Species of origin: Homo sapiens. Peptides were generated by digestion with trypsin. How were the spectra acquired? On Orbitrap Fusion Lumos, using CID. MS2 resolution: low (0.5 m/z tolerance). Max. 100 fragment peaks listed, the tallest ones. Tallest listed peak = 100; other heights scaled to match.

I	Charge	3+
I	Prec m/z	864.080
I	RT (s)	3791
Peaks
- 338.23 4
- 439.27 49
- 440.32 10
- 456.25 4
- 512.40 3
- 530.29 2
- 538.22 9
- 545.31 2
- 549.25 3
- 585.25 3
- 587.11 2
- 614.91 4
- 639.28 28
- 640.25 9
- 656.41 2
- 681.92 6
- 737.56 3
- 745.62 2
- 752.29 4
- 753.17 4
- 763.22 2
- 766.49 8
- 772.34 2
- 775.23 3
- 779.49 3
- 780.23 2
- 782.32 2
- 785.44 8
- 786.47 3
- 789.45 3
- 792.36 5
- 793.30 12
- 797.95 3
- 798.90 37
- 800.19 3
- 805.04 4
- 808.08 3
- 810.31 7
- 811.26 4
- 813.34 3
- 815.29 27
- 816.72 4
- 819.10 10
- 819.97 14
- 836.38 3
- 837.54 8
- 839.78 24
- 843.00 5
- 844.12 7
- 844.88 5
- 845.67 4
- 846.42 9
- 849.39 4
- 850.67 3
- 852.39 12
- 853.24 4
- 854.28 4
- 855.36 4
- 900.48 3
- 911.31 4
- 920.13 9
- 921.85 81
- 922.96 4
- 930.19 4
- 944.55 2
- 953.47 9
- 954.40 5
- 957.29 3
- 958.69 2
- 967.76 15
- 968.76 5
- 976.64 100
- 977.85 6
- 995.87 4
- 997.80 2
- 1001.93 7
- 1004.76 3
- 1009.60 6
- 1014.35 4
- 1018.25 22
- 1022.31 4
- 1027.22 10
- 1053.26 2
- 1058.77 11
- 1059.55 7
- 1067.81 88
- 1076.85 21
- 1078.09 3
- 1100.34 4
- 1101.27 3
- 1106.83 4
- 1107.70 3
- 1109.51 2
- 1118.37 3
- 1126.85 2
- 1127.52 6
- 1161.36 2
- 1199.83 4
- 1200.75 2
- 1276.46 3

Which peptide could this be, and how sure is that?
(+229.16)-LIEAEDNMNCQM(+15.99)SNITVTYR (prob. 0.95)

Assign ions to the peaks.
y2 (338.23), y3 (439.27), y3 13C (440.32), b2 (456.25), y4 (538.22), b3 (585.25), y5 (639.28), y5 13C (640.25), b4 (656.41), b5 (785.44), b5 13C (786.47), b6 (900.48), b14++ (920.13), y8 (953.47), y8 13C (954.40), y16++ or b15-H2O++ (967.76), b15++ (976.64), b16++ (1027.22), y18++ or b17-H2O++ (1067.81), b17++ (1076.85)

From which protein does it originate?
Small nuclear ribonucleoprotein Sm D3 (SNRPD3, P62318), residues 32 to 51.